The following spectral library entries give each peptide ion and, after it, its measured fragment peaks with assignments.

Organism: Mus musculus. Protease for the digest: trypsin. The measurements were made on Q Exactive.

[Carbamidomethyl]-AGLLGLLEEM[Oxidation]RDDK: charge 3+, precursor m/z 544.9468
130.087 9 y1-NH3+
131.082 4
136.076 8
141.066 5
143.118 25 int(GL-CO)
147.113 27 y1+
158.092 41 a2+
171.113 10 int(GL)
171.149 6
183.150 4
186.087 100 b2+
199.181 10 int(LL-CO)
226.155 10
227.175 5 int(LL)
239.175 21
243.134 12 int(LE)
244.129 6 y2-H2O+
244.166 7
262.140 42 y2+
284.197 49 int(GLL)
292.130 7
299.171 31 b3+
341.219 7 int(GLLG)
367.235 6
369.286 7
469.278 7 b5+
526.242 30 y8++
579.295 26 y10-CH4SO++
611.294 62 y10++
616.305 11 y5-CH4SO+
621.317 7
635.836 24 y11-CH4SO++
667.836 43 y11++
676.392 7
680.304 9 y5+
724.878 8
726.338 7
745.348 22 y6-CH4SO+
746.294 9
752.890 10 y13++
809.345 17 y6+
816.428 25
818.419 8
859.380 10
874.392 42 y7-CH4SO+
921.376 8
923.380 8
938.387 55 y7+
987.473 41 y8-CH4SO+
1029.482 8
1051.471 32 y8+
1101.573 9
1157.580 26 y10-CH4SO+
1221.589 10 y10+
ID confidence: 0.85